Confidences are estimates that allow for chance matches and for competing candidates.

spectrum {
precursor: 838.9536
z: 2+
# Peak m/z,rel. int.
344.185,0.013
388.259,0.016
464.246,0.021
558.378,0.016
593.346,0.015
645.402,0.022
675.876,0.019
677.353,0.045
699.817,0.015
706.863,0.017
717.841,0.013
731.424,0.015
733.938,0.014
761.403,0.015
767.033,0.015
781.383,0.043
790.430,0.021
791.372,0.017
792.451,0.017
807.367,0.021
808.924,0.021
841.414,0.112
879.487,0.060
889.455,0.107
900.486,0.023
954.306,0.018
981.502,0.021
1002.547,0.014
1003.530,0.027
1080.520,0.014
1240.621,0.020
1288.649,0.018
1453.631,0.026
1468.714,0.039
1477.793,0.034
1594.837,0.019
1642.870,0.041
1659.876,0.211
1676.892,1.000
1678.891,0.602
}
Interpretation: QAQQQK[hydroxyisobutyryl]SFSVALQK
Confidence: outside chance, 35%
Could also be: another sequence or form (favoured, 65%)
Neutral mass: 1675.893 Da
What each peak is:
388.259,y3
645.402,y6
781.383,b6-NH3
792.451,y7
879.487,y8
1477.793,y12
1676.892,p

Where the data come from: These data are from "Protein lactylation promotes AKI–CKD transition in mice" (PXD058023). The sample derives from Mus musculus. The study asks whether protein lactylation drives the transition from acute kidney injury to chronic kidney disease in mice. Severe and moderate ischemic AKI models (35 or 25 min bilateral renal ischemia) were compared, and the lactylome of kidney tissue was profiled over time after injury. For digestion, trypsin was used. Note that the instrument was timsTOF Pro. Processing: isotope clusters collapsed and converted to charge 1; other peaks left as measured.